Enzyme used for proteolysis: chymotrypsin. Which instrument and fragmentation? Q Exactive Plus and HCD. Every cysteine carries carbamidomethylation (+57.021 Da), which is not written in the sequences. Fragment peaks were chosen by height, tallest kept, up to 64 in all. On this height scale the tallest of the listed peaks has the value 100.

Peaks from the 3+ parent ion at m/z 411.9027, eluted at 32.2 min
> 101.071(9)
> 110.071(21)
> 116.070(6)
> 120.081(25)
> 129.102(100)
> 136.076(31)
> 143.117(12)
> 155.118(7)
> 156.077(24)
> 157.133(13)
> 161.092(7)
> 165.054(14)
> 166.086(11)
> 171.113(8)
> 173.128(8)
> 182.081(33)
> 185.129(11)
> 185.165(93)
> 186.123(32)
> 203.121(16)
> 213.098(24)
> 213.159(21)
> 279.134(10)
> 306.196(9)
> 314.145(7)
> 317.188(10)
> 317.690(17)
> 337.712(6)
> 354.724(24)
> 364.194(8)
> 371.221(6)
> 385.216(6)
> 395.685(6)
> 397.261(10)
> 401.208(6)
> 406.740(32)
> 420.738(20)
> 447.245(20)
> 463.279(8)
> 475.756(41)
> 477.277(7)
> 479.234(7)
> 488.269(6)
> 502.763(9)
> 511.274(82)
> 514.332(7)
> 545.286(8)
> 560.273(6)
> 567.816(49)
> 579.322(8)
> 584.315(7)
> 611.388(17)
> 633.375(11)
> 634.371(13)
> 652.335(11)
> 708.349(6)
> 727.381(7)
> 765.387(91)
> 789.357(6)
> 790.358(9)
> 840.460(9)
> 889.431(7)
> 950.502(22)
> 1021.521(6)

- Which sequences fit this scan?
  VLAGKGERQLY
Probability: 0.99

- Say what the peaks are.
  182.08: y1
579.32: y4
765.39: y6
447.25: y7 2+
950.50: y8
475.76: y8 2+
511.27: y9 2+
567.82: y10 2+
213.16: b2
502.76: y9-NH3 2+
185.17: a2
157.13: int. LA-CO
185.13: int. LA
186.12: int. GK
101.07: Imm-Q
136.08: Imm-Y

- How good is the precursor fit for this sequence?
  m/z calculated: 411.9032. Resulting error: -1.2 ppm.

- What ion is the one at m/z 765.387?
  m/z 765.387 corresponds to y6, i.e. the last 6 residues (GERQLY), charge 1+.

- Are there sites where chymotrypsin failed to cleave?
  n = 2; after L2 and L10.